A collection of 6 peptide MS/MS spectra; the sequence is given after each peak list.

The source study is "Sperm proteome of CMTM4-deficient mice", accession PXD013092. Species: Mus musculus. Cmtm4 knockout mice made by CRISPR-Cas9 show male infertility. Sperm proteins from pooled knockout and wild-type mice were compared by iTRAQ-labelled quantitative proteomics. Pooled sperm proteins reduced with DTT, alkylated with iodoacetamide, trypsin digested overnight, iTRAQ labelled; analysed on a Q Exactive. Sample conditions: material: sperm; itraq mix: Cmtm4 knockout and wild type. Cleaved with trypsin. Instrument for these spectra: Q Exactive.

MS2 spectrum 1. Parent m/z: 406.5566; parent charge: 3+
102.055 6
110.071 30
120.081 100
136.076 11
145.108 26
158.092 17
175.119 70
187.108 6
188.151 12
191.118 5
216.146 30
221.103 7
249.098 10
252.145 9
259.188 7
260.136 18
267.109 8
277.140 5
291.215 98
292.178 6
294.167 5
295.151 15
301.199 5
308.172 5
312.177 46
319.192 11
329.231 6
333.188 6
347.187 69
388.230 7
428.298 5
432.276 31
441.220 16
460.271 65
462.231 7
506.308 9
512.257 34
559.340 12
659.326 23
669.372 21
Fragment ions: 175.12 y1 | 312.18 y2 | 441.22 y3 | 512.26 y4 | 659.33 y5 | 216.15 b1 | 347.19 b2 | 460.27 b3 | 559.34 b4 | 158.09 y1-17 | 294.17 y2-18 | 295.15 y2-17 | 188.15 a1 | 319.19 a2 | 432.28 a3 | 249.10 int EH-18 | 267.11 int EH | 102.06 Imm-E | 110.07 Imm-H | 120.08 Imm-F | 145.11 cleaved tag
Candidate: (itraq4)-AMLVFAEHR
Probability: 99%
Runners-up: none
Theoretical neutral mass: 1216.6508 Da; Cleavages seen: 8 of 8; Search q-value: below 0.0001

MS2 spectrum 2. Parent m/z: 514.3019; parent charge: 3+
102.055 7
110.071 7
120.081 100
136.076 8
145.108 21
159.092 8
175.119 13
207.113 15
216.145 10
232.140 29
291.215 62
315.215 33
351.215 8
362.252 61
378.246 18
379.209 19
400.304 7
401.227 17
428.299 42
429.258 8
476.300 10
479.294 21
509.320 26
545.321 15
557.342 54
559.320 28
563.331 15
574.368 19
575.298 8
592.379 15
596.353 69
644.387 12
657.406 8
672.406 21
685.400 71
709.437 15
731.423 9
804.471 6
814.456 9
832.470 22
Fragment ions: 291.22 y1 | 362.25 y2 | 509.32 y3 | 596.35 y4 | 709.44 y5 | 216.15 b1 | 315.22 b2 | 428.30 b3 | 557.34 b4 | 685.40 b5 | 832.47 b6 | 814.46 b6-18 | 400.30 a3 | 657.41 a5 | 804.47 a6 | 102.06 Imm-E | 120.08 Imm-F | 145.11 cleaved tag
Candidate: (itraq4)-AVLEQFLSFAK(itraq4)
Probability: 99%
Runners-up: none
Theoretical neutral mass: 1539.8904 Da; Cleavages seen: 10 of 10; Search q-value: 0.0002

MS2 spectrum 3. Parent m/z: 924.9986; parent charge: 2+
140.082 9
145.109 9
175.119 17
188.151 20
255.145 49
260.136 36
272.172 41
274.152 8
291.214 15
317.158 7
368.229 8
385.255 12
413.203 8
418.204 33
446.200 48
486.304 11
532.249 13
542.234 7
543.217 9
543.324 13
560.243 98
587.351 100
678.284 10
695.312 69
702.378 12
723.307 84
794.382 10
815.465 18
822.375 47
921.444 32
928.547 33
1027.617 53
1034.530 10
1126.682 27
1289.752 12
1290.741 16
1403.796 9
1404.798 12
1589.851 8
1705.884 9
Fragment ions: 175.12 y1 | 272.17 y2 | 385.26 y3 | 486.30 y4 | 587.35 y5 | 702.38 y6 | 815.47 y7 | 928.55 y8 | 1027.62 y9 | 1126.68 y10 | 1289.75 y11 | 1403.80 y12 | 1589.85 y14 | 260.14 b1 | 317.16 b2 | 446.20 b3 | 560.24 b4 | 723.31 b5 | 822.38 b6 | 921.44 b7 | 1034.53 b8 | 255.15 y2-17 | 368.23 y3-17 | 542.23 b4-18 | 543.22 b4-17 | 418.20 a3 | 532.25 a4 | 695.31 a5 | 794.38 a6 | 145.11 cleaved tag | 1404.80 y12 isotope
Candidate: (itraq4)-DGENYVVLLDTTLPR
Probability: 99%
Runners-up: none
Theoretical neutral mass: 1847.9751 Da; Cleavages seen: 14 of 14; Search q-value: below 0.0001

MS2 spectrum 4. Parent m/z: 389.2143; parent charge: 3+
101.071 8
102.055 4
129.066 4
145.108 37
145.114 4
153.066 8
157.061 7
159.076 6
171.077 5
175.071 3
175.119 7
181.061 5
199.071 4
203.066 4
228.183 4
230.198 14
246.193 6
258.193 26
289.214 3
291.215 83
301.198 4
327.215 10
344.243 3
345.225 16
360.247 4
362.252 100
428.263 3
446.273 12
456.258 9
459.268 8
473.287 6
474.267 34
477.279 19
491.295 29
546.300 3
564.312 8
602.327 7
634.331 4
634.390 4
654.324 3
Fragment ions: 291.22 y1 | 362.25 y2 | 477.28 y3 | 564.31 y4 | 258.19 b1 | 345.23 b2 | 474.27 b3 | 602.33 b4 | 344.24 y2-18 | 459.27 y3-18 | 546.30 y4-18 | 327.22 b2-18 | 456.26 b3-18 | 230.20 a1 | 446.27 a3 | 175.07 int SD-28 | 203.07 int SD | 101.07 Imm-Q | 102.06 Imm-E | 145.11 cleaved tag
Candidate: (itraq4)-ISEQSDAK(itraq4)
Probability: 99%
Runners-up: none
Theoretical neutral mass: 1164.6230 Da; Cleavages seen: 7 of 7; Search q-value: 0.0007

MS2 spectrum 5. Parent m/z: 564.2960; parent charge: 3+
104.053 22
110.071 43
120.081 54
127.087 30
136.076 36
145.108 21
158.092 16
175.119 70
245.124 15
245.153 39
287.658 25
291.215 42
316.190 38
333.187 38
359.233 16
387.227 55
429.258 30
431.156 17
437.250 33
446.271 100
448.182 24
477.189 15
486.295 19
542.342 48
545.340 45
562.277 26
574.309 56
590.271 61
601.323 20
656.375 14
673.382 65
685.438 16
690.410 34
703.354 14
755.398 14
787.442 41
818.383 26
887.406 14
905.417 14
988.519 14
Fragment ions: 175.12 y1 | 437.25 y3 | 574.31 y4 | 287.66 y4(2+) | 673.38 y5 | 988.52 y8 | 477.19 b3 | 590.27 b4 | 703.35 b5 | 818.38 b6 | 905.42 b7 | 158.09 y1-17 | 887.41 b7-18 | 562.28 a4 | 110.07 Imm-H | 136.08 Imm-Y | 145.11 cleaved tag
Candidate: (itraq4)-C(cam)DGLIDSLVHYVR
Probability: 99%
Runners-up: none
Theoretical neutral mass: 1689.8630 Da; Cleavages seen: 9 of 12; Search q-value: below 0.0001

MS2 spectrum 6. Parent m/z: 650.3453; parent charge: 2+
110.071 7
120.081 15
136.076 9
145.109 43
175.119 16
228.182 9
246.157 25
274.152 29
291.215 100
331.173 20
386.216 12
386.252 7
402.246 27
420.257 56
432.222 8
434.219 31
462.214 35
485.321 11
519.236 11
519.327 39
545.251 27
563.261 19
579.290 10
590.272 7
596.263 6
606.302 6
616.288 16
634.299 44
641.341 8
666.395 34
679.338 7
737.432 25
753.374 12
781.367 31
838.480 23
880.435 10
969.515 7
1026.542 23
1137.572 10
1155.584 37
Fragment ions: 291.22 y1 | 420.26 y2 | 519.33 y3 | 666.40 y4 | 737.43 y5 | 838.48 y6 | 969.52 y7 | 1026.54 y8 | 274.15 b1 | 331.17 b2 | 462.21 b3 | 563.26 b4 | 634.30 b5 | 781.37 b6 | 880.44 b7 | 402.25 y2-18 | 545.25 b4-18 | 616.29 b5-18 | 246.16 a1 | 434.22 a3 | 606.30 a5 | 753.37 a6 | 641.34 parent-18(2+) | 120.08 Imm-F | 145.11 cleaved tag
Candidate: (itraq4)-EGMTAFVEK(itraq4)
Probability: 99%
Runners-up: none
Theoretical neutral mass: 1298.6784 Da; Cleavages seen: 8 of 8; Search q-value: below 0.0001